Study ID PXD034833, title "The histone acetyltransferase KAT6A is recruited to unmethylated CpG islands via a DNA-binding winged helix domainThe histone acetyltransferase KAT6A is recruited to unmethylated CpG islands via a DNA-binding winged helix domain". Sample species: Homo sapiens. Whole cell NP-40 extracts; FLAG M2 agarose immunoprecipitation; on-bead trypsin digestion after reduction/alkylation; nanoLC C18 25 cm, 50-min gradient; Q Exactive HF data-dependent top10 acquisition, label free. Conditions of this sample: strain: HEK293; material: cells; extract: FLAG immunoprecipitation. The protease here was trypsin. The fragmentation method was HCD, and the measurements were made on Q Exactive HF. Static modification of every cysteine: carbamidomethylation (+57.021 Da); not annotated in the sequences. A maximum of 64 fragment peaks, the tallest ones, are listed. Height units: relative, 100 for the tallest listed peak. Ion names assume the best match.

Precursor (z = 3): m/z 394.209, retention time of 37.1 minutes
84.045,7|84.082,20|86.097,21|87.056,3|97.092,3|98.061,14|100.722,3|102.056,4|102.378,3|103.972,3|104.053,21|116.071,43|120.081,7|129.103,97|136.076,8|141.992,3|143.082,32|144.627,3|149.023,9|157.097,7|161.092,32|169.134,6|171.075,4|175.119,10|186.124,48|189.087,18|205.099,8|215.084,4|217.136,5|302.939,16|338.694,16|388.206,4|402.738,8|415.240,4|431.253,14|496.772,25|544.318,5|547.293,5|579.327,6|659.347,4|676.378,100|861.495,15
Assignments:
| m/z | ion |
|---|---|
| 579.327 | y4 |
| 676.378 | y5 |
| 338.694 | y5^2 |
| 402.738 | y6^2 |
| 861.495 | y7 |
| 431.253 | y7^2 |
| 496.772 | y8^2 |
| 547.293 | y9^2 |
| 189.087 | b2 |
| 659.347 | y5-17 |
| 171.075 | b2-18 |
| 161.092 | a2 |
| 388.206 | precursor-18^3 |
| 186.124 | internal-GK |
| 84.045 | imm. Q-17 |
| 84.082 | imm. K-17 |
| 86.097 | imm. L/I |
| 104.053 | imm. M |
| 136.076 | imm. Y |
ID: STMGKPQRLY (prob. 99%)
Mods: none
Molecular formula: C51H85N15O15S
Theoretical neutral mass: 1179.6070 Da
Share of listed intensity explained: 56%
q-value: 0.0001
Measured neutral mass: 1179.605 Da
Residues whose order the peaks leave open: Q7-Y10